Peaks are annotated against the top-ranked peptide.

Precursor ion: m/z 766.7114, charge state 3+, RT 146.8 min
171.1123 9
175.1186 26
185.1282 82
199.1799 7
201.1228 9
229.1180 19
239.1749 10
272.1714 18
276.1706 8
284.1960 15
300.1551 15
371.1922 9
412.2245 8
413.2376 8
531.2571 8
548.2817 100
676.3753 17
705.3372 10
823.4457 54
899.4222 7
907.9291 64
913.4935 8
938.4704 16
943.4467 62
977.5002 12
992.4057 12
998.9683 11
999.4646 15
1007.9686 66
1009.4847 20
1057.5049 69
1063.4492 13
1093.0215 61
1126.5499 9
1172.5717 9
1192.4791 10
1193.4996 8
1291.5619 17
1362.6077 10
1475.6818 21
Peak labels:
175.12 → y1
548.28 → y4
676.38 → y5
823.45 → y6
412.22 → y6 2+
938.47 → y7
1172.57 → y9
907.93 → y14 2+
943.45 → y15 2+
1007.97 → y16 2+
1057.50 → y17 2+
705.34 → y17 3+
1093.02 → y18 2+
185.13 → b2
284.20 → b3
413.24 → b4
1126.55 → b10
1475.68 → b13
531.26 → y4-NH3
899.42 → y14-NH3 2+
998.97 → y16-H2O 2+
171.11 → int(AV)
201.12 → int(VE-CO)
229.12 → int(VE)
276.17 → int(FK)
300.16 → int(AVE)
371.19 → int(AVEA)
999.46 → y16-H2O 2+ isotope
Putative peptide: IAVEAPMREEYADFKPFER (prob. 99%)
Elemental formula: C104H156N26O31S
Theoretical neutral mass: 2297.1151 Da
Precursor mass error: -1.2 ppm
Share of listed intensity explained: 85%
Bond coverage: 11 of 18
Residues the ladder does not order: P6-E10, Y11-A12, P16-E18

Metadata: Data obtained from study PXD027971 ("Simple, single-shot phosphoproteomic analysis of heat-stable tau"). Species in the dataset: Macaca mulatta and Rattus norvegicus. Conditions of this sample: material: dorsolateral prefrontal cortex; time: 28.6 years of age; age group: aged; extract: heat-stable fraction, total lysate (unenriched). Proteins were subjected to digestion with trypsin. Instrument used: Q Exactive.